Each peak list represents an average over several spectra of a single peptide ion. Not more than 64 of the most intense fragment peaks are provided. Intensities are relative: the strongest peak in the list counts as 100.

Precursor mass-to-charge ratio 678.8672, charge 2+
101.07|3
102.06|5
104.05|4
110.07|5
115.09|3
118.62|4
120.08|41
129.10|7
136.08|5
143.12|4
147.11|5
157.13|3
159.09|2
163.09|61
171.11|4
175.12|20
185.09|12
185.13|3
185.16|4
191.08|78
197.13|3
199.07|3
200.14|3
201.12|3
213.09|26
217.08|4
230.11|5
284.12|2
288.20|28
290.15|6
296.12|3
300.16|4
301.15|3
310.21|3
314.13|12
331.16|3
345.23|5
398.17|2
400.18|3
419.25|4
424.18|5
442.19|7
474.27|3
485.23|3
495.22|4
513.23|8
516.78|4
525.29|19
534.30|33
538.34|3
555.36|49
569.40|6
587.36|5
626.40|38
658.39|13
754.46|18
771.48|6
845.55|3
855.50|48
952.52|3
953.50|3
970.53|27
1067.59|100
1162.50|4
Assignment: (carb)-FVPDTQAPLGIR - 99%
Modified residues: carbamylation on the N-terminus
Monoisotopic mass: 1355.7197 Da
Source protein: Phenylalanine--tRNA ligase beta subunit (pheT, P07395)
Protein positions: 576-587
Fragment matches: y1 = 175.12 | y2 = 288.20 | y3 = 345.23 | y5 = 555.36 | y6 = 626.40 | y7 = 754.46 | y8 = 855.50 | y9 = 970.53 | y10 = 1067.59 | y10(2+) = 534.30 | b1 = 191.08 | b2 = 290.15 | y5-17 = 538.34 | y8-18(2+) = 419.25 | y9-18 = 952.52 | y9-17 = 953.50 | y10-18(2+) = 525.29 | a1 = 163.09 | LG-28 internal = 143.12 | LG internal = 171.11 | PD-28 internal = 185.09 | VP internal = 197.13 | DT-18 internal = 199.07 | PD internal = 213.09 | DT internal = 217.08 | TQ internal = 230.11 | PDT-18 internal = 296.12 | TQA internal = 301.15 | PDT internal = 314.13 | PDTQ internal = 442.19 | PDTQA internal = 513.23 | Imm-Q = 101.07 | Imm-F = 120.08

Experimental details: Species of origin: Escherichia coli. MS/MS fragmentation: HCD.